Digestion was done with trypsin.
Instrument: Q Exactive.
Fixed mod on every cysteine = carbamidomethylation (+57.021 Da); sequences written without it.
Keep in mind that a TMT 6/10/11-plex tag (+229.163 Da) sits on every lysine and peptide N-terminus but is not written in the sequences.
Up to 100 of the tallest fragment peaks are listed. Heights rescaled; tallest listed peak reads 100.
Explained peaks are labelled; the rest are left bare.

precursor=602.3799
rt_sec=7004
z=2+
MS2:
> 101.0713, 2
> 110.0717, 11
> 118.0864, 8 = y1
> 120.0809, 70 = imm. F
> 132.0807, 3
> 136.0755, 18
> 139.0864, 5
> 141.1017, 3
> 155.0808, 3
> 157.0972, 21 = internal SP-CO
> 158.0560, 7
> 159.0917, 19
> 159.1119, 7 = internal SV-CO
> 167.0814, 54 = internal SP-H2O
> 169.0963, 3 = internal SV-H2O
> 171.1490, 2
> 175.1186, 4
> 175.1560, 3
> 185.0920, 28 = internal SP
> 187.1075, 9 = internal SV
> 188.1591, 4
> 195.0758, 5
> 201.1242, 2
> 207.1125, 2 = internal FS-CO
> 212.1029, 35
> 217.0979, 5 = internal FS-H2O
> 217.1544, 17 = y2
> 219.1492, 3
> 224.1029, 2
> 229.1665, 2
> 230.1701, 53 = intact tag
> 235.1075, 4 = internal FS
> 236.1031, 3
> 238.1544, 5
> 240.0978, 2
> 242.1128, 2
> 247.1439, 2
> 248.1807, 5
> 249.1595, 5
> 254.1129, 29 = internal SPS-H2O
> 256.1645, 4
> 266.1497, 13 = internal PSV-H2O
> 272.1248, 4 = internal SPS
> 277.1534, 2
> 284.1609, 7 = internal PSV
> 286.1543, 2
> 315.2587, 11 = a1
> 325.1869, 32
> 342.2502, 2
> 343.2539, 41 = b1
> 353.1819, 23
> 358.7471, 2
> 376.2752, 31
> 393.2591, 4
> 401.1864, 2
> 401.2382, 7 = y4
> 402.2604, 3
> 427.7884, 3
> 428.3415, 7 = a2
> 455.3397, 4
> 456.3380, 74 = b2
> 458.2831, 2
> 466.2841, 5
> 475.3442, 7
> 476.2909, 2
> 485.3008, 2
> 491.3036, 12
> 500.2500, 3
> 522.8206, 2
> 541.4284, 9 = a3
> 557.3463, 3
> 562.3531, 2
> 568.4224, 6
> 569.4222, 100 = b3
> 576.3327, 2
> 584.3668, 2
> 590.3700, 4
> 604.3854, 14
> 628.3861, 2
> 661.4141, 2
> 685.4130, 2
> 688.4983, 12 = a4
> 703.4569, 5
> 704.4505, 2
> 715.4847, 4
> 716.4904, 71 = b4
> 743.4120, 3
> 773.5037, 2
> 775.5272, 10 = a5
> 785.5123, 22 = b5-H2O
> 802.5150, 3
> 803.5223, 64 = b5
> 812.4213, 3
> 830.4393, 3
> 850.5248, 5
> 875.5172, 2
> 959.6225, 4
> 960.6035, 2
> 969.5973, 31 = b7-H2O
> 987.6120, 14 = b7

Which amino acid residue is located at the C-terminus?
Valine, V.

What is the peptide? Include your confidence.
* LLLFSPSVV, 0.99

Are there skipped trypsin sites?
No missed cleavages.

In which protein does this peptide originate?
Complement C4 (C4, P01030), residues 23 to 31 (other genes whose proteins hold it: 1).

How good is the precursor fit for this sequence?
Calculated m/z 602.3812 implies an error of -2.1 ppm.

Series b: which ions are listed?
b1, b2, b3, b4, b5 and b7.